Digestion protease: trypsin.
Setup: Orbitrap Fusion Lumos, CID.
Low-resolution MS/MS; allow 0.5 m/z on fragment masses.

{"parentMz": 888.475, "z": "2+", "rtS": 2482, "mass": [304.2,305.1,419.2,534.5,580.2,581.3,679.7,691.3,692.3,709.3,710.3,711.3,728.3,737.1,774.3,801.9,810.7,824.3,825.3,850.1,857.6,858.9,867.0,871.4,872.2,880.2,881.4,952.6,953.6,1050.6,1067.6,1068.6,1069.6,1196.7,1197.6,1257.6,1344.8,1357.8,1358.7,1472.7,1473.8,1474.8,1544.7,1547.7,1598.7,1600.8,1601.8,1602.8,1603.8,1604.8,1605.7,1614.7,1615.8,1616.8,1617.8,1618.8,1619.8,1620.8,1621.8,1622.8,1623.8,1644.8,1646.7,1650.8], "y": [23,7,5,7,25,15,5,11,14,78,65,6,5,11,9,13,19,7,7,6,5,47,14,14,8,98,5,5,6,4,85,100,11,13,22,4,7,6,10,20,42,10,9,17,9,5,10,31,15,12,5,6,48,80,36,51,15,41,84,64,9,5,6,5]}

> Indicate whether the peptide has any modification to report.
Yes, the following: a TMTpro tag on the N-terminus and a TMTpro tag on K3.

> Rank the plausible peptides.
[+304.2071]-NTK[+304.2071]DEFEER [99%]

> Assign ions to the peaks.
304.2 y2, 580.2 y4, 709.3 y5, 824.3 y6, 1357.8 y8, 419.2 b1, 952.6 b3, 1067.6 b4, 534.5 b4(2+), 1196.7 b5, 1472.7 b7, 737.1 b7(2+), 1601.8 b8, 801.9 b8(2+), 691.3 y5-18, 692.3 y5-17, 1050.6 b4-17

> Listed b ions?
b1, b3, b4, b5, b7 and b8.

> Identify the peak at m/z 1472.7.
The peak at m/z 1472.7 is b7: the first 7 residues (NTKDEFE), charge 1+.

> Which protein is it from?
Eukaryotic translation initiation factor 5B (EIF5B, O60841), residues 782 to 790.